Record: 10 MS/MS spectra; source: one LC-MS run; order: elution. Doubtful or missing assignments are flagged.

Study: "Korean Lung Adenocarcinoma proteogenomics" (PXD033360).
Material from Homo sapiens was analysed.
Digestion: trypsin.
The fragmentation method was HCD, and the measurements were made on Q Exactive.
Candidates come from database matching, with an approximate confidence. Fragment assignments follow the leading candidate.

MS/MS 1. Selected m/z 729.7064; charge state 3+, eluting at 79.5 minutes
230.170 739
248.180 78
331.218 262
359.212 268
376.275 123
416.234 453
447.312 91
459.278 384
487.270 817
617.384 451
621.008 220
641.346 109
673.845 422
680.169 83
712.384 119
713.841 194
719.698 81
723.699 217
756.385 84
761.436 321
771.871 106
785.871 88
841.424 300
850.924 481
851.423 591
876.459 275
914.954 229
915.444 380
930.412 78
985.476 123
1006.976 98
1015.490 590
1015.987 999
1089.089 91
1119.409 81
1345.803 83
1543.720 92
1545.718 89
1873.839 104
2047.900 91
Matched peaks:
| m/z | ion |
|---|---|
| 376.28 | y1 +K(+229.16) |
| 447.31 | y2 +A |
| 617.38 | y4 +P(+15.99)G |
| 761.44 | y6 +GS |
| 876.46 | y7 +D |
| 673.85 | y12++ |
| 850.92 | y16++ |
| 914.95 | y18++ +GA |
| 359.21 | b1 +(+229.16)-E |
| 416.23 | b2 +G |
| 487.27 | b3 +A |
| 641.35 | b5 +PG |
| 712.38 | b6 +A |
| 841.42 | b7 +E |
| 985.48 | b9 +GS |
| 713.84 | b13++ |
| 785.87 | b15++ +GS |
| 331.22 | a1 |
| 459.28 | a3 |
| 723.70 | precursor-H2O+++ |
| 230.17 | cleaved tag |
| 851.42 | y16++ M+1 |
Proposed peptides: {"(+229.16)-EGAPGAEGSP(+15.99)GRDGSP(+15.99)GAK(+229.16)": "70%"}
Precursor neutral mass: 2186.097 Da

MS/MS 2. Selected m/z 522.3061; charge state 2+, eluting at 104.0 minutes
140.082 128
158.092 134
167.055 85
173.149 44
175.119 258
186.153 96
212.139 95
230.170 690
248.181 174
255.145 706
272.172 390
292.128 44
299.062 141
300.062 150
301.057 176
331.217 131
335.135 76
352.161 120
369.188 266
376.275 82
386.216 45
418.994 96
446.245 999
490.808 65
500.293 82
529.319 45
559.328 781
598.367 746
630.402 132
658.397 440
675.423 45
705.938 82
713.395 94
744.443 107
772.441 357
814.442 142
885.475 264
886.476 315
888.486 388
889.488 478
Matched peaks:
| m/z | ion |
|---|---|
| 175.12 | y1 +R |
| 272.17 | y2 +P |
| 386.22 | y3 +N |
| 598.37 | y5 +LV |
| 713.40 | y6 +D |
| 331.22 | b1 +(+229.16)-T |
| 446.25 | b2 +D |
| 559.33 | b3 +L |
| 658.40 | b4 +V |
| 772.44 | b5 +N |
| 158.09 | y1-NH3 |
| 255.15 | y2-NH3 |
| 369.19 | y3-NH3 |
| 630.40 | a4 |
| 744.44 | a5 |
| 230.17 | cleaved tag |
Proposed peptides: {"(+229.16)-TDLVNPR": "99%"}
Modified residues: a TMT 6/10/11-plex tag on the N-terminus
Molecular formula: C42[13C]4H79N12[15N]O14
Theoretical neutral mass: 1042.5974 Da
Precursor mass error: +0.2 ppm
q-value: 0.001
Precursor neutral mass: 1042.598 Da
Stretches of unproven order: none

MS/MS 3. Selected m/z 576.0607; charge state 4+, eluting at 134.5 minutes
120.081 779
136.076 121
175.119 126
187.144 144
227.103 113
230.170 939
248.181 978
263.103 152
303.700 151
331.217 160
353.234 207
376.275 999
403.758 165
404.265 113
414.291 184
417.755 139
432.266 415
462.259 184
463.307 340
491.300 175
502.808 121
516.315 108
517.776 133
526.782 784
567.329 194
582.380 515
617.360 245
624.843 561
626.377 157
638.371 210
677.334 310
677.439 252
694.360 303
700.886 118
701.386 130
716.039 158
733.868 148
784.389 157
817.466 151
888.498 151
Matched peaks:
| m/z | ion |
|---|---|
| 376.28 | y1 +K(+229.16) |
| 491.30 | y2 +D |
| 638.37 | y3 +F |
| 462.26 | y5++ +RE |
| 526.78 | y6++ +E |
| 733.87 | y10++ |
| 784.39 | y11++ +T |
| 417.76 | b5++ |
| 502.81 | b7++ +IG |
| 567.33 | b8++ +E |
| 624.84 | b9++ +D |
| 517.78 | y6-H2O++ |
| 516.32 | b2-NH3 |
| 617.36 | b3-NH3 |
| 263.10 | int. FD |
| 120.08 | imm. F |
| 230.17 | cleaved tag |
Proposed peptides: {"(+229.16)-RFTVTIGEDEREFDK(+229.16) selected as M+1": "99%"}
Modified residues: a TMT 6/10/11-plex tag on the N-terminus and a TMT 6/10/11-plex tag on K15
Molecular formula: C96[13C]8H164N24[15N]2O32
Theoretical neutral mass: 2299.2214 Da
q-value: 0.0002
Precursor neutral mass: 2300.214 Da (M+1 peak)
Stretches of unproven order: R1-V4, I6-G7, R11-E12

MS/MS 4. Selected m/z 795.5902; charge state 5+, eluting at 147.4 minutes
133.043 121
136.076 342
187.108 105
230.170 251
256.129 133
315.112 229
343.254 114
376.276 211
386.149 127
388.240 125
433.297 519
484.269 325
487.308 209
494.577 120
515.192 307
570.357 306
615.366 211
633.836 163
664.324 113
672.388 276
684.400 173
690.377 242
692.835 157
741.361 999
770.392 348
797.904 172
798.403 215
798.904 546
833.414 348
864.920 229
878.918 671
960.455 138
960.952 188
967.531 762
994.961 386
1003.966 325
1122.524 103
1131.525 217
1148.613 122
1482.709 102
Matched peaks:
| m/z | ion |
|---|---|
| 376.28 | y1 +K(+229.16) |
| 433.30 | y2 +G |
| 570.36 | y3 +H |
| 684.40 | y4 +N |
| 967.53 | y6 +PW |
| 484.27 | y6++ |
| 664.32 | y9++ +C(+57.02)AE |
| 692.84 | y10++ +G |
| 741.36 | y11++ +P |
| 494.58 | y11+++ |
| 797.90 | y12++ +L |
| 388.24 | b2 +(+229.16)-SA |
| 487.31 | b3 +V |
| 615.37 | b4 +Q |
| 672.39 | b5 +G |
| 633.84 | b10++ |
| 690.38 | b11++ +L |
| 770.39 | b12++ +C(+57.02) |
| 798.90 | b13++ +G |
| 878.92 | b14++ +C(+57.02) |
| 960.46 | b15++ +Y |
| 1003.97 | b16++ +S |
| 994.96 | b16-H2O++ |
| 1131.53 | b19-H2O++ |
| 187.11 | int. SV |
| 315.11 | int. PGC(+57.02) |
| 386.15 | int. PGC(+57.02)A |
| 515.19 | int. PGC(+57.02)AE |
| 133.04 | imm. C(cam) |
| 136.08 | imm. Y |
| 230.17 | cleaved tag |
| 798.40 | y12++ M+1 |
| 960.95 | b15++ M+1 |
Proposed peptides: {"(+229.16)-SAVQGPPERDLC(+57.02)GC(+57.02)YSVSSVLPGC(+57.02)AEPWNHGK(+229.16) selected as M+1": "99%"}
Modified residues: a TMT 6/10/11-plex tag on the N-terminus, carbamidomethylation on C12, carbamidomethylation on C14, carbamidomethylation on C24 and a TMT 6/10/11-plex tag on K32
Molecular formula: C165[13C]8H268N46[15N]2O53S3
Theoretical neutral mass: 3971.9123 Da
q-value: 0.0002
Precursor neutral mass: 3972.915 Da (M+1 peak)
Stretches of unproven order: S1-A2, P6-D10, V17-V20, C24-E26, P27-W28

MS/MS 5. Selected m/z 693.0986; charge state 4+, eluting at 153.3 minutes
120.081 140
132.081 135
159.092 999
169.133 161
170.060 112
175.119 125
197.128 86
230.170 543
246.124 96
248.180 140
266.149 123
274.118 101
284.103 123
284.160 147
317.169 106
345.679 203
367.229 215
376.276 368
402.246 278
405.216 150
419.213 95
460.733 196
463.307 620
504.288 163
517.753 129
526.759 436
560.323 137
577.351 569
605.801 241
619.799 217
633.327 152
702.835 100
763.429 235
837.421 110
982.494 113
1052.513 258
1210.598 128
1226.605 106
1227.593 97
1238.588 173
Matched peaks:
| m/z | ion |
|---|---|
| 376.28 | y1 +K(+229.16) |
| 463.31 | y2 +S |
| 577.35 | y3 +N |
| 763.43 | y4 +W |
| 367.23 | b1 +(+229.16)-H |
| 504.29 | b2 +H |
| 633.33 | b3 +E |
| 317.17 | b3++ |
| 345.68 | b4++ +G |
| 837.42 | b5 +F |
| 419.21 | b5++ |
| 1052.51 | b7 +TN |
| 526.76 | b7++ |
| 1238.59 | b8 +W |
| 619.80 | b8++ |
| 560.32 | y3-NH3 |
| 460.73 | b6-H2O++ |
| 517.75 | b7-H2O++ |
| 702.84 | b10-H2O++ |
| 1210.60 | a8 |
| 169.13 | int. PV-CO |
| 197.13 | int. PV |
| 246.12 | int. SW-CO |
| 266.15 | int. SPV-H2O |
| 274.12 | int. SW |
| 284.16 | int. SPV |
| 120.08 | imm. F |
| 159.09 | imm. W |
| 230.17 | cleaved tag |
Proposed peptides: {"(+229.16)-HHEGFTNWPSPVSWNWNSK(+229.16) selected as M+1": "98%"}
Modified residues: a TMT 6/10/11-plex tag on the N-terminus and a TMT 6/10/11-plex tag on K19
Molecular formula: C123[13C]8H180N32[15N]2O33
Theoretical neutral mass: 2767.3661 Da
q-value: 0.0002
Precursor neutral mass: 2768.365 Da (M+1 peak)
Stretches of unproven order: T6-N7, P9-N15

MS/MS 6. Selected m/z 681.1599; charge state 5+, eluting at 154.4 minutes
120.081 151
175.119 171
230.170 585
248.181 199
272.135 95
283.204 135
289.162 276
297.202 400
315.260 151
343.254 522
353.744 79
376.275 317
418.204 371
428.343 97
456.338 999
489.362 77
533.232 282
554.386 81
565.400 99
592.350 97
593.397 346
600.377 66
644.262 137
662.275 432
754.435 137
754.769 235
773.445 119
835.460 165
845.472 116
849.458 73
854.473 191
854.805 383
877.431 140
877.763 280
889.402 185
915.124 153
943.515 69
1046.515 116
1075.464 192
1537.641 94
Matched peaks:
| m/z | ion |
|---|---|
| 175.12 | y1 +R |
| 289.16 | y2 +N |
| 418.20 | y3 +E |
| 533.23 | y4 +D |
| 662.28 | y5 +E |
| 889.40 | y8 +GGI |
| 1075.46 | y10 +GE |
| 1537.64 | y14 |
| 343.25 | b1 +(+229.16)-L |
| 456.34 | b2 +L |
| 593.40 | b3 +H |
| 297.20 | b3++ |
| 353.74 | b4++ +L |
| 272.14 | y2-NH3 |
| 644.26 | y5-H2O |
| 315.26 | a1 |
| 428.34 | a2 |
| 565.40 | a3 |
| 554.39 | int. PVK(+229.16) |
| 230.17 | cleaved tag |
Proposed peptides: {"(+229.16)-LLHLLLDDM(+15.99)PVK(+229.16)PYSDGEGGIEDENR selected as M+2": "75%", "(+229.16)-LLHLLLDDMP(+15.99)VK(+229.16)PYSDGEGGIEDENR selected as M+2": "10%"}
Precursor neutral mass: 3400.763 Da (M+2 peak)

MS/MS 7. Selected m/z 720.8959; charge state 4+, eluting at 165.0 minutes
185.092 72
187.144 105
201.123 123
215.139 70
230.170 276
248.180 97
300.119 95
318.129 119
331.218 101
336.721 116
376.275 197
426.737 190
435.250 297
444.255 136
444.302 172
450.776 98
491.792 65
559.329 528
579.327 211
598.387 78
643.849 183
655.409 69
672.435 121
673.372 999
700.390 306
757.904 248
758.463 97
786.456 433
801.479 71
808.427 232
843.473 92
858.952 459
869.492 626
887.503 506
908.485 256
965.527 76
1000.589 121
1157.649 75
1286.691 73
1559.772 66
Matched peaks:
| m/z | ion |
|---|---|
| 376.28 | y1 +K(+229.16) |
| 331.22 | b1 +(+229.16)-T |
| 444.30 | b2 +L |
| 559.33 | b3 +D |
| 673.37 | b4 +N |
| 786.46 | b5 +L |
| 887.50 | b6 +T |
| 1000.59 | b7 +I |
| 672.44 | y4-CH4SO |
| 801.48 | y5-CH4SO |
| 1157.65 | y8-CH4SO |
| 1286.69 | y9-CH4SO |
| 869.49 | b6-H2O |
| 758.46 | a5 |
| 187.14 | int. LT-CO |
| 201.12 | int. VT |
| 215.14 | int. LT |
| 300.12 | int. TTD-H2O |
| 318.13 | int. TTD |
| 230.17 | cleaved tag |
Proposed peptides: {"(+229.16)-TLDNLTIVTTDLEQEVEGM(+15.99)RK(+229.16) selected as M+1": "90%"}
Modified residues: a TMT 6/10/11-plex tag on the N-terminus, oxidation on M19 and a TMT 6/10/11-plex tag on K21
Molecular formula: C117[13C]8H213N29[15N]2O43S
Theoretical neutral mass: 2878.5363 Da
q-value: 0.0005
Precursor neutral mass: 2879.554 Da (M+1 peak)
Stretches of unproven order: V8-R20

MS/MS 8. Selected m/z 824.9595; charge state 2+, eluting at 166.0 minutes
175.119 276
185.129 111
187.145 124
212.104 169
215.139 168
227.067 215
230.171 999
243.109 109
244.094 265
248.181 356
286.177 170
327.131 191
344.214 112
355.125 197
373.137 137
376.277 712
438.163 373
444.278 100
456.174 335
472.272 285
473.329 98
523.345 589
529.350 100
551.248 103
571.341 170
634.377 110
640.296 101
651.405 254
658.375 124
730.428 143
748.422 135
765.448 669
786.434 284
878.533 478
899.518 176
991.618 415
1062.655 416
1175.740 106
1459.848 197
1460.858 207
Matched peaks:
| m/z | ion |
|---|---|
| 376.28 | y1 +K(+229.16) |
| 523.35 | y2 +F |
| 651.41 | y3 +Q |
| 765.45 | y4 +N |
| 878.53 | y5 +L |
| 991.62 | y6 +L |
| 1062.66 | y7 +A |
| 1175.74 | y8 +L |
| 373.14 | b3 +EDQ |
| 634.38 | y3-NH3 |
| 748.42 | y4-NH3 |
| 227.07 | b2-H2O |
| 355.13 | b3-H2O |
| 456.17 | b4-H2O |
| 640.30 | b6-H2O |
| 185.13 | int. LA |
| 187.15 | int. TL-CO |
| 215.14 | int. TL |
| 243.11 | int. NQ |
| 244.09 | int. DQ |
| 286.18 | int. TLA |
| 230.17 | cleaved tag |
Proposed peptides: {"EDQTLALLNQFK(+229.16)": "99%"}
Modified residues: a TMT 6/10/11-plex tag on K12
Molecular formula: C71[13C]4H122N17[15N]O23
Theoretical neutral mass: 1647.9035 Da
Precursor mass error: +0.6 ppm
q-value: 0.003
Precursor neutral mass: 1647.904 Da
Stretches of unproven order: E1-Q3

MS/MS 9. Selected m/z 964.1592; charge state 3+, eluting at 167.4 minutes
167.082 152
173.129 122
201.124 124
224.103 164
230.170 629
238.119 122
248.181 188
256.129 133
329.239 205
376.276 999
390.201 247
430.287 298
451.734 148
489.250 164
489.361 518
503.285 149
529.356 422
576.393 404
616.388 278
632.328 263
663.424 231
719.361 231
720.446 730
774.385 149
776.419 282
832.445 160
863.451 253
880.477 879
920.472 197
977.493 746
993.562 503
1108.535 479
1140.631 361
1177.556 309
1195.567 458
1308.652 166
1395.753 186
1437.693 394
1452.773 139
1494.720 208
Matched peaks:
| m/z | ion |
|---|---|
| 376.28 | y1 +K(+229.16) |
| 489.36 | y2 +L |
| 576.39 | y3 +S |
| 663.42 | y4 +S |
| 720.45 | y5 +G |
| 880.48 | y6 +C(+57.02) |
| 993.56 | y7 +L |
| 1140.63 | y8 +F |
| 1395.75 | y11 +PSA |
| 1452.77 | y12 +G |
| 329.24 | b1 +(+229.16)-V |
| 430.29 | b2 +T |
| 529.36 | b3 +V |
| 616.39 | b4 +S |
| 776.42 | b5 +C(+57.02) |
| 863.45 | b6 +S |
| 920.47 | b7 +G |
| 977.49 | b8 +G |
| 1108.54 | b9 +M |
| 1195.57 | b10 +S |
| 1308.65 | b11 +L |
| 1437.69 | b12 +E |
| 1494.72 | b13 +G |
| 1177.56 | b10-H2O |
| 173.13 | int. TV-CO |
| 201.12 | int. TV |
| 238.12 | int. PSA-H2O |
| 256.13 | int. PSA |
| 230.17 | cleaved tag |
Proposed peptides: {"(+229.16)-VTVSC(+57.02)SGGMSLEGPSAFLC(+57.02)GSSLK(+229.16) selected as M+1": "99%"}
Modified residues: a TMT 6/10/11-plex tag on the N-terminus, carbamidomethylation on C5, carbamidomethylation on C19 and a TMT 6/10/11-plex tag on K24
Molecular formula: C117[13C]8H207N29[15N]2O40S3
Theoretical neutral mass: 2888.4488 Da
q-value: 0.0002
Precursor neutral mass: 2889.456 Da (M+1 peak)
Stretches of unproven order: P14-A16

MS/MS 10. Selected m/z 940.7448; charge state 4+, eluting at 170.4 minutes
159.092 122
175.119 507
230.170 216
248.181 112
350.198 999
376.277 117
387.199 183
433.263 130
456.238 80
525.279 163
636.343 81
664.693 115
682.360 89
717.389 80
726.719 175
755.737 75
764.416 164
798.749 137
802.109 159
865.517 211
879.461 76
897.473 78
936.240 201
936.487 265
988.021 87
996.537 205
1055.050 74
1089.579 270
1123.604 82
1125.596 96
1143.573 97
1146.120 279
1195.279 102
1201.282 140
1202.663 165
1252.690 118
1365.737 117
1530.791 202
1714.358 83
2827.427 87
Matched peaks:
| m/z | ion |
|---|---|
| 175.12 | y1 +R |
| 387.20 | y3 +PD |
| 350.20 | y6++ +VGR |
| 456.24 | y8++ +PD |
| 1055.05 | y18++ |
| 755.74 | y19+++ +R |
| 798.75 | y20+++ +E |
| 879.46 | y22+++ +LE |
| 865.52 | b3 +(+229.16)-K(+229.16)YD |
| 433.26 | b3++ |
| 1123.60 | b5 +EE |
| 1365.74 | b7 +LE |
| 996.54 | b12++ |
| 664.69 | b12+++ |
| 1089.58 | b13++ +W |
| 726.72 | b13+++ |
| 1146.12 | b14++ +I |
| 764.42 | b14+++ |
| 1202.66 | b15++ +I |
| 802.11 | b15+++ |
| 1530.79 | b21++ |
| 682.36 | y6-NH3 |
| 988.02 | b12-NH3++ |
| 936.24 | precursor-NH3++++ |
| 525.28 | int. PDVGR |
| 159.09 | imm. W |
| 230.17 | cleaved tag |
| 936.49 | precursor-NH3++++ M+1 |
Proposed peptides: {"(+229.16)-K(+229.16)YDEELEERLVEWIIVQC(+57.02)GPDVGRPDR selected as M+1": "99%"}
Modified residues: a TMT 6/10/11-plex tag on the N-terminus, a TMT 6/10/11-plex tag on K1 and carbamidomethylation on C18
Molecular formula: C160[13C]8H266N42[15N]2O51S
Theoretical neutral mass: 3757.9503 Da
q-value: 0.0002
Precursor neutral mass: 3758.950 Da (M+1 peak)
Stretches of unproven order: K1-D3, L6-E7, L10-E12, V16-G19, P20-D21, V22-R24, P25-D26